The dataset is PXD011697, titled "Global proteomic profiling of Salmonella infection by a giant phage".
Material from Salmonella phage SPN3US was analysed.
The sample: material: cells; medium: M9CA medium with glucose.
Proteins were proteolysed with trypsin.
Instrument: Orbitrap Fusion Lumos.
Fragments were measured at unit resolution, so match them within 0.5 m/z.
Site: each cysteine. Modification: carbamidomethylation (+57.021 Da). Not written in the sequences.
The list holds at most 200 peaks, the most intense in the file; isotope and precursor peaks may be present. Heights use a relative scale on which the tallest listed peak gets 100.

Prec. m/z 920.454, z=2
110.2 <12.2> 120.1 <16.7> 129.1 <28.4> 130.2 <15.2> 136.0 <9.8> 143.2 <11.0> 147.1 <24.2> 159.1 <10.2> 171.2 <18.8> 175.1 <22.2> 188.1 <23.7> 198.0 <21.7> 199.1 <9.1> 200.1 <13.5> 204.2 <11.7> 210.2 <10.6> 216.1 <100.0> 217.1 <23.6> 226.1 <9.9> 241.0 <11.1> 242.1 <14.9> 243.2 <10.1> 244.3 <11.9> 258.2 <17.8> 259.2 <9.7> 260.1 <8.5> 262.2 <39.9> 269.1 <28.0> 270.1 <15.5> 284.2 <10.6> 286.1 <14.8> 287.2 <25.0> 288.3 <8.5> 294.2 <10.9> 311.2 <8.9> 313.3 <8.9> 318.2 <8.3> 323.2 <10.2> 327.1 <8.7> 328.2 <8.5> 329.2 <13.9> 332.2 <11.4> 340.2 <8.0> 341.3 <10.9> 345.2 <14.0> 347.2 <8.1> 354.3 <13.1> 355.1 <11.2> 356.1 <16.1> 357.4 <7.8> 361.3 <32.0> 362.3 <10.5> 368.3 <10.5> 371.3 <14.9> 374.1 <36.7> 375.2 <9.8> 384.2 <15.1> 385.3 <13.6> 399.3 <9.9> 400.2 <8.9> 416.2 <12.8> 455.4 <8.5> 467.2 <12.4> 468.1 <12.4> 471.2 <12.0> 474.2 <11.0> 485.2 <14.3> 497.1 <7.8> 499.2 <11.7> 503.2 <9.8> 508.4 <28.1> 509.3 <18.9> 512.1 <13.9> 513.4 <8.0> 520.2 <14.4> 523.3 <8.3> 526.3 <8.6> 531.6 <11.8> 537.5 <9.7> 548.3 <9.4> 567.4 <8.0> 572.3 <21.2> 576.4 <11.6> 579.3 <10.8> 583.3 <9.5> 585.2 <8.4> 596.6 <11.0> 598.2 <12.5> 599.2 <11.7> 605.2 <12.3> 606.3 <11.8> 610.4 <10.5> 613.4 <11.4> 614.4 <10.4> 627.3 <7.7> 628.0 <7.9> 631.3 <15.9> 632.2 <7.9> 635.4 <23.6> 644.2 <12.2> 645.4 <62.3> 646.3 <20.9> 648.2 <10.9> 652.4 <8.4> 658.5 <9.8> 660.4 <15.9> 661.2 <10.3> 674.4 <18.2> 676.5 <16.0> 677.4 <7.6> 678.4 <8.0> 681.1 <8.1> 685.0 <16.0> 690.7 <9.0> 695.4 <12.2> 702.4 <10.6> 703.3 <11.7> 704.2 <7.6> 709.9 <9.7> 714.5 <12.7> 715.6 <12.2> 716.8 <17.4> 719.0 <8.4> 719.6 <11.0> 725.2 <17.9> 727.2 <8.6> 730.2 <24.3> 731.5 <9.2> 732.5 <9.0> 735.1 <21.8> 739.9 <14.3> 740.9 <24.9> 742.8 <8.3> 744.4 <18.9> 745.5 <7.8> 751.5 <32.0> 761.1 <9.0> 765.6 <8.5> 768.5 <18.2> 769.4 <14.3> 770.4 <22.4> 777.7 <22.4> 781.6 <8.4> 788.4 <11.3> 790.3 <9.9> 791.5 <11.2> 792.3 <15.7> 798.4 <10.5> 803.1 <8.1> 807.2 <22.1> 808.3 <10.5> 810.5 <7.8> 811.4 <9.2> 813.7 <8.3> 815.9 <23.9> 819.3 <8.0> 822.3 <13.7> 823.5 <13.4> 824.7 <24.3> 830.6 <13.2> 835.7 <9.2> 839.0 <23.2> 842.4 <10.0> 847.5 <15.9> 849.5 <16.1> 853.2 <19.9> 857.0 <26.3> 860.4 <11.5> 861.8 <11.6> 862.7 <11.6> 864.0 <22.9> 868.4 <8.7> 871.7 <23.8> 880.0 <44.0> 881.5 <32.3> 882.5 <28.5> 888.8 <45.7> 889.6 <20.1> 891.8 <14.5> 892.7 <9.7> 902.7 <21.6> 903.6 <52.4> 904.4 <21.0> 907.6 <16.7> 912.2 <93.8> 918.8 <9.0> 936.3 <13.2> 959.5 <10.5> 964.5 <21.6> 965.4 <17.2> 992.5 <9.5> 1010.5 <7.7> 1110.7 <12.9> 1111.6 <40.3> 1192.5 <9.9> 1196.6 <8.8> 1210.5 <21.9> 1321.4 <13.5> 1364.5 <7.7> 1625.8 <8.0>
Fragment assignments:
imm(F)	120.1
y1	147.1
a2	188.1
b2	216.1
y2	262.2
b3-H2O	269.1
b3	287.2
b4-H2O	356.1
y3	361.3
y3 isotope	362.3
b4	374.1
b4 isotope	375.2
b5-H2O	485.2
b5	503.2
y4	508.4
y5-H2O	627.3
b6	631.3
b6 isotope	632.2
y5	645.4
y5 isotope	646.3
a7	702.4
y6	744.4
y6 isotope	745.5
y7	881.5
b9	959.5
y9	1110.7
Possible identities:
* NTASEQVTQHVHFVDK (confidence 99%)
Modified residues: none; Theoretical neutral mass: 1838.8911 Da; Explained intensity: 20%; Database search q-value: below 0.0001; Neutral mass: 1838.893 Da; Residues whose order the peaks leave open: N1-T2, T8-Q9